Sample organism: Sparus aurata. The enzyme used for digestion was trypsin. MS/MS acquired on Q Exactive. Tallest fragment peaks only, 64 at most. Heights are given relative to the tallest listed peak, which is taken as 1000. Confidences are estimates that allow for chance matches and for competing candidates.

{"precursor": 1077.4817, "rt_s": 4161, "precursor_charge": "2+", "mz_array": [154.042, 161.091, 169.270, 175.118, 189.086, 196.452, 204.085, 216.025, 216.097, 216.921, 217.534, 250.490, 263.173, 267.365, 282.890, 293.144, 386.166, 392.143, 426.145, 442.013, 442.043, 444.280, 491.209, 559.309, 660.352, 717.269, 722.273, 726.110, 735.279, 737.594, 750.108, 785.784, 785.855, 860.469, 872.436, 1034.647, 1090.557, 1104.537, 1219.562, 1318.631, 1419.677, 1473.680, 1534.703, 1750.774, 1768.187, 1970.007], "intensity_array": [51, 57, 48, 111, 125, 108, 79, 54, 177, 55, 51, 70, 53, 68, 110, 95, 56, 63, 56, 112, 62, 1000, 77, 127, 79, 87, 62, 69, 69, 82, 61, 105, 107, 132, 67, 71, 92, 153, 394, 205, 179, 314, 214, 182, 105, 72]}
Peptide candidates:
* TSSQSEDTVDEDSLTDPSLK - 99%
PTMs: none | Chemical formula: C86H140N22O42 | Monoisotopic mass: 2152.9495 Da | Precursor error: -0.3 ppm | Share of listed intensity explained: 57% | Source protein: Oxysterol-binding protein (OSBP, A0A671WEX9)
Annotation: 161.09: a2, 189.09: b2, 216.10: internal SQ, 386.17: b4-H2O, 444.28: y4, 491.21: b5, 559.31: y5, 660.35: y6, 717.27: b7-H2O, 735.28: b7, 860.47: y8, 1104.54: y10, 1219.56: y11, 1318.63: y12, 1419.68: y13, 1534.70: y14, 1750.77: y16